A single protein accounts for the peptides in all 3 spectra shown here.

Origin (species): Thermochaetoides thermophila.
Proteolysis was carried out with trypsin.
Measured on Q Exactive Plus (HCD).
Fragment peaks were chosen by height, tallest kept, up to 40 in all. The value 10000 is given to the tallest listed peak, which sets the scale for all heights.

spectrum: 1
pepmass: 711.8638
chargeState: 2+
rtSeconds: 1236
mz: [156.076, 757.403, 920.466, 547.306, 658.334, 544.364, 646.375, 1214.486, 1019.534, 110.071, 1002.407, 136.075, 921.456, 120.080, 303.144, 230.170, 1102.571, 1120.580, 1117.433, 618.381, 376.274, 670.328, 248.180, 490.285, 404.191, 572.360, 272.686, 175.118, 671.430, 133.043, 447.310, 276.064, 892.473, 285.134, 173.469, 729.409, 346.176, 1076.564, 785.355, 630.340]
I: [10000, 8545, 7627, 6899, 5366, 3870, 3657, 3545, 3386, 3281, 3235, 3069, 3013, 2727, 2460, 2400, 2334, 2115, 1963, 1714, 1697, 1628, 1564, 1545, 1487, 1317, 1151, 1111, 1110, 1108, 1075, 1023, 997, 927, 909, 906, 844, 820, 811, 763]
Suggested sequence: [TMT6plex]-NANEVYVTFH (99%)
Matched peaks: 156.076 y1, 303.144 y2, 404.191 y3, 658.334 b4, 757.403 b5, 920.466 b6, 1019.534 b7, 1120.580 b8, 285.134 y2-H2O, 1102.571 b8-H2O, 630.340 a4, 729.409 a5, 892.473 a6, 110.071 imm. H, 120.080 imm. F, 136.075 imm. Y, 230.170 intact tag

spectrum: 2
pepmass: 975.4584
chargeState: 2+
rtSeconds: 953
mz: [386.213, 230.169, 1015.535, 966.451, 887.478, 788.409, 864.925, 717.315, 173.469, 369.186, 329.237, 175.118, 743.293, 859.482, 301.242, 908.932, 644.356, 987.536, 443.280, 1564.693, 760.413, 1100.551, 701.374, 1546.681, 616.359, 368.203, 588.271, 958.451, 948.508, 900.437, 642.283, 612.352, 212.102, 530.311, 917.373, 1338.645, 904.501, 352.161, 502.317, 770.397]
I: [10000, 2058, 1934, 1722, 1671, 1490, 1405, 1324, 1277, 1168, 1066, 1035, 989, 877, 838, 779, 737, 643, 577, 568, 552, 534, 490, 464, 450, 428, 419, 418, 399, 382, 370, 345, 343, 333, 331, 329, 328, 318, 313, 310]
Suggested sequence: [TMT6plex]-VNSNGSVQW[Dioxidation]ESDPNR (90%)
Matched peaks: 175.118 y1, 386.213 y3, 588.271 y5, 717.315 y6, 329.237 b1, 443.280 b2, 530.311 b3, 644.356 b4, 701.374 b5, 788.409 b6, 887.478 b7, 1015.535 b8, 1564.693 b12, 368.203 y3-H2O, 369.186 y3-NH3, 917.373 y7-H2O, 770.397 b6-H2O, 1546.681 b12-H2O, 301.242 a1, 502.317 a3, 616.359 a4, 760.413 a6, 859.482 a7, 987.536 a8, 966.451 prec-H2O++, 212.102 int. PN, 230.169 intact tag

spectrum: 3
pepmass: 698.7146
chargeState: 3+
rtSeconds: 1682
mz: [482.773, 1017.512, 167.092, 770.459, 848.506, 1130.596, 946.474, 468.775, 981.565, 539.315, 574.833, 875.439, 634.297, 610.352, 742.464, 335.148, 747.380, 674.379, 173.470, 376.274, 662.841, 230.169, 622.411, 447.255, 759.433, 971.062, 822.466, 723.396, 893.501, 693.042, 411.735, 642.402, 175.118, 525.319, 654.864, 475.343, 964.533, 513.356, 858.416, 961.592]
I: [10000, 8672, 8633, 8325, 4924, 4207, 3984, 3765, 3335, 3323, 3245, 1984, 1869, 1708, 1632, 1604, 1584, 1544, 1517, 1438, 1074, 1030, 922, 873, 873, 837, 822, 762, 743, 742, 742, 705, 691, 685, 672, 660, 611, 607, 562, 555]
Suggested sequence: [TMT6plex]-ALVEGAH[Carbamidomethyl]LAAQLGLEC[Carbamidomethyl]R (90%)
Matched peaks: 175.118 y1, 335.148 y2, 634.297 y5, 747.380 y6, 875.439 y7, 946.474 y8, 1017.512 y9, 1130.596 y10, 662.841 y11++, 513.356 b3, 642.402 b4, 770.459 b6, 964.533 b7, 482.773 b7++, 539.315 b8++, 574.833 b9++, 610.352 b10++, 674.379 b11++, 759.433 b13++, 858.416 y7-NH3, 742.464 a6, 693.042 prec-NH3+++, 230.169 intact tag

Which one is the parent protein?
Glucoamylase (CTHT_0002240, G0RZA2, Chaetomium thermophilum).

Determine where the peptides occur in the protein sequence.
ALVEGAHLAAQLGLECR (262-278), NANEVYVTFH (561-570), VNSNGSVQWESDPNR (633-647).

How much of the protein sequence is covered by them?
covered=42; length=667 residues; coverage=6%